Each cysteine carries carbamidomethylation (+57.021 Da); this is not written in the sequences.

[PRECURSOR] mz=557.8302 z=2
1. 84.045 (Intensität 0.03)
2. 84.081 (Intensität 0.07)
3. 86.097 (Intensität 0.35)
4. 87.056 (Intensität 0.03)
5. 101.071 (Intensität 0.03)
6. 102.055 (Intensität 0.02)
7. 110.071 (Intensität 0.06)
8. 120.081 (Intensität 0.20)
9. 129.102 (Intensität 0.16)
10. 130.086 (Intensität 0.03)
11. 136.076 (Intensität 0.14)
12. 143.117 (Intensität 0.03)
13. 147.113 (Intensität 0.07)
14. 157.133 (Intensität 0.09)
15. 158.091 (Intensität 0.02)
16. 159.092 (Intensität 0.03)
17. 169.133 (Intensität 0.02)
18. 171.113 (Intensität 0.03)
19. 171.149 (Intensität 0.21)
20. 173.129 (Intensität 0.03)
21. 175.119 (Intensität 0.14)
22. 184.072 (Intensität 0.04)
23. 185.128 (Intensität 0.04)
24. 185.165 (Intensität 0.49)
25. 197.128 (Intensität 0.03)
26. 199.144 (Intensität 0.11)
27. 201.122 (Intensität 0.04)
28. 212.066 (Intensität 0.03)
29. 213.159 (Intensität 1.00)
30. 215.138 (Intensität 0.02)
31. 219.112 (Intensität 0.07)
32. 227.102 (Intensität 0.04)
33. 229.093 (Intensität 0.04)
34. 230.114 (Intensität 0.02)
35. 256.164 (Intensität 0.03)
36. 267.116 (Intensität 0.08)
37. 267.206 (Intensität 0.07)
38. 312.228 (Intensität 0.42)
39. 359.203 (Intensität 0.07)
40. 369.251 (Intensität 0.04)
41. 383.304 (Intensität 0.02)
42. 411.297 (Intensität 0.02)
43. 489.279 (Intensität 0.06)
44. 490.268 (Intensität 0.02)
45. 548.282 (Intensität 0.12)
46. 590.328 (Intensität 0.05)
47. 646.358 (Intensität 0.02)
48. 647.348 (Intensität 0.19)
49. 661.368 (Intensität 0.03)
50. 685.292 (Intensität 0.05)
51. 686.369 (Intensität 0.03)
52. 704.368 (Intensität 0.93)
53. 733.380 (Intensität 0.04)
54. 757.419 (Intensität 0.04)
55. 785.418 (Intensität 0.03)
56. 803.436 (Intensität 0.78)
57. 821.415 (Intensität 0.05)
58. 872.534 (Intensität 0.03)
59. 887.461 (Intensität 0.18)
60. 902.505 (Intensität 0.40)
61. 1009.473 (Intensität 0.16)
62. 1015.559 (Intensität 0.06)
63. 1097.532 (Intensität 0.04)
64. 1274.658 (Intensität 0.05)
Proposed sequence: VLVVGGTGSLGR
Conf.: 0.99
Chemical formula: C48H87N15O15 | Monoisotopic mass: 1113.6506 Da | Matched intensity: 69% | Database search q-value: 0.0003 | Residues the ladder does not order: V1-L2, G8-G11
Ion assignments: 86.10 -> immonium L/I | 143.12 -> internal LG-CO | 158.09 -> y1-NH3+ | 171.11 -> internal LG | 171.15 -> internal VV-CO | 173.13 -> internal SL-CO | 175.12 -> y1+ | 185.17 -> a2+ | 199.14 -> internal VV | 201.12 -> internal SL | 213.16 -> b2+ | 256.16 -> internal VVG | 312.23 -> b3+ | 369.25 -> internal LVVG | 383.30 -> a4+ | 411.30 -> b4+ | 489.28 -> y5+ | 590.33 -> y6+ | 647.35 -> y7+ | 704.37 -> y8+ | 803.44 -> y9+ | 902.51 -> y10+

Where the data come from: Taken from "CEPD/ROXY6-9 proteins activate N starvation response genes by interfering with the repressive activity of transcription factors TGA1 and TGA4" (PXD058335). Biological source: Arabidopsis thaliana. Sample conditions: strain: Col-0; material: root; treatment: biotin 150 µM, 1 h; extract: streptavidin pull-down of biotinylated proteins. Digest: trypsin. Tandem mass spectra were obtained on Q Exactive HF. Note that fragments of known charge are reported as if singly charged.